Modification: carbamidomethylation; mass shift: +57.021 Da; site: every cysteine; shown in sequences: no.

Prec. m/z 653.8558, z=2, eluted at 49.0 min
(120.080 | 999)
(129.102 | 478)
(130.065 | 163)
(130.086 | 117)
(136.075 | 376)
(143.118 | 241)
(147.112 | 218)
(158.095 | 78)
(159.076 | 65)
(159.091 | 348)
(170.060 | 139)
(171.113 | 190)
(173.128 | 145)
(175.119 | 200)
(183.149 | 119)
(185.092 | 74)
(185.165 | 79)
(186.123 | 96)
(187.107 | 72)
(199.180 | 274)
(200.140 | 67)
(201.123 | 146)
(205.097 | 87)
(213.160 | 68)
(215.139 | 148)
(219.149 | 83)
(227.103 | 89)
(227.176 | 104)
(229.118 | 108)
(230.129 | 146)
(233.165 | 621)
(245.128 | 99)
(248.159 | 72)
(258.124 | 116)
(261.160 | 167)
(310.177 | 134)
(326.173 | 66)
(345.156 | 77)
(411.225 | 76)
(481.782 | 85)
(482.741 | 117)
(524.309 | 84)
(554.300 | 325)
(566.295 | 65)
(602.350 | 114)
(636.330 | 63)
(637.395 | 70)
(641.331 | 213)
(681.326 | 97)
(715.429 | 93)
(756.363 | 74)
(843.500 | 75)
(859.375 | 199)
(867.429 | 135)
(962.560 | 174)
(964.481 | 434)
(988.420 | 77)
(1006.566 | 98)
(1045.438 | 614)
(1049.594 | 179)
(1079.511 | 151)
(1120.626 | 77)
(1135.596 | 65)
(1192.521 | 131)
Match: WASPEVILYTK (prob. 99%)
Theoretical neutral mass: 1305.6969 Da; Explained intensity: 26%; Backbone bonds with an ion: 8 of 10; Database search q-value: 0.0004
Peak annotations:
y1-H2O: 129.102
y1-NH3: 130.086
imm(Y): 136.075
y1: 147.112
imm(W): 159.091
a2: 230.129
y2: 248.159
b2: 258.124
int(PEV): 326.173
b3: 345.156
y3: 411.225
y8²⁺: 481.782
y4: 524.309
y5: 637.395
y8: 962.560
y9: 1049.594
y10: 1120.626

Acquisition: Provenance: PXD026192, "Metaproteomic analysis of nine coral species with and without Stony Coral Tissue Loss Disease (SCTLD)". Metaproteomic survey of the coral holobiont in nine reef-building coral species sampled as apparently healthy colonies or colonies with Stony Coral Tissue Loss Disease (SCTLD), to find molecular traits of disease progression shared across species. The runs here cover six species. Peptides were generated by digestion with trypsin. Instrument used: Orbitrap Fusion Lumos.